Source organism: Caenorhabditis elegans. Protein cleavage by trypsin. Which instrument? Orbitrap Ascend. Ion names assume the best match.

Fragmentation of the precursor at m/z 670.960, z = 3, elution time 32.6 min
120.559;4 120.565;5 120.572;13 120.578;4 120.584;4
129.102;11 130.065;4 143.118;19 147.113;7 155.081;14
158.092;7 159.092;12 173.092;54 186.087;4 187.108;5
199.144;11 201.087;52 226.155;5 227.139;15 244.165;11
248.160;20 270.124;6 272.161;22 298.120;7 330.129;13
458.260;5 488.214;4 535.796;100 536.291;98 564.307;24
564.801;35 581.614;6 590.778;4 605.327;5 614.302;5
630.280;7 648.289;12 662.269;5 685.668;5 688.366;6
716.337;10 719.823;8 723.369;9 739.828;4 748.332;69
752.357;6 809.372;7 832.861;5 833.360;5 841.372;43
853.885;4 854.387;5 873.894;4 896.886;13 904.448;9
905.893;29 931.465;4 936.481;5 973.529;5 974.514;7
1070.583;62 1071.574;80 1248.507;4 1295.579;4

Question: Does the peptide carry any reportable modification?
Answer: Yes. Modification list: methylation on E6 and oxidation on M12.

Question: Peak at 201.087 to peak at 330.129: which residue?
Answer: They sit 129.042 apart, and that matches glutamate (E) (residue mass 129.043).

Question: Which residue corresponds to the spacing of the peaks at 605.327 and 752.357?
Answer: The gap amounts to 147.030; the matching residue is methionine (M) with oxidation at residue mass 147.035.

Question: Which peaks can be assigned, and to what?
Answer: y(1) +K = 147.113, y(2) +T = 248.160, y(5) +KND = 605.327, y(6) +M[Oxidation] = 752.357, y(8) +AI = 936.481, y(10)(2+) +DE = 590.778, y(11) +D = 1295.579, y(11)(2+) = 648.289, y(12)(2+) +E[Methyl] = 719.823, y(13)(2+) +G = 748.332, y(14)(2+) +W = 841.372, y(15)(2+) +E = 905.893, b(2) +AE = 201.087, b(3) +E = 330.129, y(1)-H2O = 129.102, y(6)-CH4SO = 688.366, y(13)-CH4SO(2+) = 716.337, y(14)-CH4SO(2+) = 809.372, y(14)-NH3(2+) = 832.861, y(15)-CH4SO(2+) = 873.894, y(15)-H2O(2+) = 896.886, a(2) = 173.092, imm W = 159.092, y(14)-NH3(2+)+i = 833.360

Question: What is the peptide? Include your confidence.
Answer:
1. AEEWGE[Methyl]DDEAIM[Oxidation]KNDTK (good)

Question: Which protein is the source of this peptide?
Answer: Condensin complex subunit dpy-26 (dpy-26, G5EGE9), residues 505 to 521.

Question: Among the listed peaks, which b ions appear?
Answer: b2 and b3.